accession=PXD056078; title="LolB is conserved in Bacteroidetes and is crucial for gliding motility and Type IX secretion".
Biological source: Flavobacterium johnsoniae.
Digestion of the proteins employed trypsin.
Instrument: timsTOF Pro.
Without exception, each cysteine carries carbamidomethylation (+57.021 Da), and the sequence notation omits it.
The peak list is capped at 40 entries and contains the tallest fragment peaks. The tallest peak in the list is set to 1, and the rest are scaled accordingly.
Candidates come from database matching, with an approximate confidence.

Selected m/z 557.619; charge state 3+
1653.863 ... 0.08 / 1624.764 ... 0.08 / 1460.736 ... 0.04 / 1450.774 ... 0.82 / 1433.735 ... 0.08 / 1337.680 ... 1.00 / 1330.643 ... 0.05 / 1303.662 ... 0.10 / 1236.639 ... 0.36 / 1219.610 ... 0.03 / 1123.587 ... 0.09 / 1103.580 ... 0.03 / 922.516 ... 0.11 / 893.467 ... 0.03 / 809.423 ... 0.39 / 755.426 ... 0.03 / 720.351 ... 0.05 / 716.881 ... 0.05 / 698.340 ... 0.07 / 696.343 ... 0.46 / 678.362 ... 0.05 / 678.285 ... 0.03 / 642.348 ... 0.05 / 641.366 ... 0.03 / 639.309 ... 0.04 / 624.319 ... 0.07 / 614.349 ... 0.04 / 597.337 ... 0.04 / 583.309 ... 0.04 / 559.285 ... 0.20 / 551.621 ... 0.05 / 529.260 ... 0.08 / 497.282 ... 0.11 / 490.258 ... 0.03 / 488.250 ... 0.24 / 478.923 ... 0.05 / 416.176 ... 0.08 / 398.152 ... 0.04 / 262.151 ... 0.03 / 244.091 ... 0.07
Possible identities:
- GYLTNEAILHAPESR (confidence 0.99)
Modifications: none
Elemental formula: C73H115N21O24
Calculated mass: 1669.8424 Da
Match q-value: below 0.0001
Peaks accounted for: y12 at 1337.680, y13 at 1450.774, y6 at 696.343, y7 at 809.423, y11 at 1236.639, y4 at 488.250, y5 at 559.285, y9++ at 497.282, y8 at 922.516, y13-NH3 at 1433.735, int. TNEA at 416.176, p-H2O+++ at 551.621, y13-H2O++ at 716.881, b11-H2O++ at 583.309, y2 at 262.151, y11-NH3 at 1219.610